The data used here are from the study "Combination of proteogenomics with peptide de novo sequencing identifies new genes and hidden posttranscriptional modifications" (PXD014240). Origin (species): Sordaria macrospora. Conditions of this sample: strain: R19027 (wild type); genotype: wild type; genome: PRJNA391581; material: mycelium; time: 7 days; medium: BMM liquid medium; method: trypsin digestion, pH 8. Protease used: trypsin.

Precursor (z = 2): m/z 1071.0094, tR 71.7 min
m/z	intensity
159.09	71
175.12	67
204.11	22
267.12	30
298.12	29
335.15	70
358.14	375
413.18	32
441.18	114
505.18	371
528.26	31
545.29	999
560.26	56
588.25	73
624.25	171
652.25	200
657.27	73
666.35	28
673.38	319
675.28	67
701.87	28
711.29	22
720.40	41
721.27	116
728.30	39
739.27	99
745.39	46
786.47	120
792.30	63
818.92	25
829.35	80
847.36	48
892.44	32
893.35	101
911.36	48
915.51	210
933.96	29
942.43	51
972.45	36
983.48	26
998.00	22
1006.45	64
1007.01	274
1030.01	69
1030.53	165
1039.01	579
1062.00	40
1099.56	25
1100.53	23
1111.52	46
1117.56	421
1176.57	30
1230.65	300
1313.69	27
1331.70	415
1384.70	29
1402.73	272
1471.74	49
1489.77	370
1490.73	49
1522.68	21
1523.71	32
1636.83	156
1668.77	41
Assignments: 545.29 -> y4; 1039.01 -> prec-CH4SO 2+; 1117.56 -> y9; 1331.70 -> y11; 358.14 -> b3; 505.18 -> b4; 1489.77 -> y13; 673.38 -> y5; 1230.65 -> y10; 1402.73 -> y12; 915.51 -> y7; 652.25 -> b5; 624.25 -> a5; 1030.53 -> y8; 1636.83 -> y14; 786.47 -> y6; 721.27 -> b6-H2O; 441.18 -> b4-CH4SO; 893.35 -> b8-H2O; 739.27 -> b6; 588.25 -> b5-CH4SO; 335.15 -> y2; 175.12 -> y1; 675.28 -> b6-CH4SO; 1006.45 -> b9-H2O; 792.30 -> b7-H2O; 1471.74 -> y13-H2O; 911.36 -> b8; 847.36 -> b8-CH4SO; 745.39 -> y13 2+; 1062.00 -> prec-H2O 2+; 892.44 -> y15 2+; 528.26 -> y4-NH3; 666.35 -> y11 2+; 701.87 -> y12 2+; 1313.69 -> y11-H2O; 818.92 -> y14 2+; 1099.56 -> y9-H2O; 1100.53 -> y9-NH3
First choice: [-17.0265]-QVM[+15.9949]M[+15.9949]FSATLSDEIKPIC[+57.0215]R 0.99
PTMs: cyclisation to pyroglutamate on the N-terminus, oxidation on M3, oxidation on M4 and carbamidomethylation on C17; Molecular formula: C91H149N23O30S3; Error: +1.8 ppm; Bonds covered: 14 of 17; Species: Sordaria macrospora; Residues the ladder does not order: Q1-M3, P15-I16